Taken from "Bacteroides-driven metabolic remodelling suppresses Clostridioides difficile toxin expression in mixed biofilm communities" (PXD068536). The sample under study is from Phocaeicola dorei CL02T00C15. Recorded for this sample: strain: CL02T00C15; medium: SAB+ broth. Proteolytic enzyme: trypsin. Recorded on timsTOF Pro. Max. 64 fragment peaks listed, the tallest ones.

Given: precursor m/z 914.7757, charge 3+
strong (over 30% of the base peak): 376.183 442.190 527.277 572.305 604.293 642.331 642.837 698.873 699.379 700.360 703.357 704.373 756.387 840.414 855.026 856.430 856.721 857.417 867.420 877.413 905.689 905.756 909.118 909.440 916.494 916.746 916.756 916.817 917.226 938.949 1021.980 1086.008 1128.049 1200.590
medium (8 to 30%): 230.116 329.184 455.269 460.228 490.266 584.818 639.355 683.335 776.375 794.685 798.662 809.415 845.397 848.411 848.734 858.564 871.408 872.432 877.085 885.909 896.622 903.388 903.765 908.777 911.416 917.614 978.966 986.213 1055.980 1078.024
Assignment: ISGSNIQSGKPVDIDSDYYVDLNDK [0.99]
Molecular formula: C118H184N30O45
Calculated mass: 2741.3032 Da
Cleavages seen: 13 of 24
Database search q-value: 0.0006
Observed mass: 2741.305 Da
Residues whose order the peaks leave open: S2-I6, S8-K10, P11-V12, S16-D17, D21-L22, N23-K25
Assigned peaks:
m/z 376.183: y_3
m/z 604.293: y_5
m/z 703.357: y_6
m/z 885.909: y_15 2+
m/z 1021.980: y_18 2+
m/z 1086.008: y_19 2+
m/z 877.085: y_24 3+
m/z 572.305: b_6
m/z 700.360: b_7
m/z 584.818: b_12 2+
m/z 642.331: b_13 2+
m/z 698.873: b_14 2+
m/z 756.387: b_15 2+
m/z 857.417: b_17 2+
m/z 938.949: b_18 2+
m/z 848.411: y_7-H2O
m/z 442.190: b_5-NH3
m/z 683.335: b_7-NH3
m/z 908.777: prec-H2O 3+
m/z 329.184: int(IQS)
m/z 642.837: b_13 2+ isotope
m/z 699.379: b_14 2+ isotope
m/z 877.413: y_24 3+ isotope
m/z 909.118: prec-H2O 3+ isotope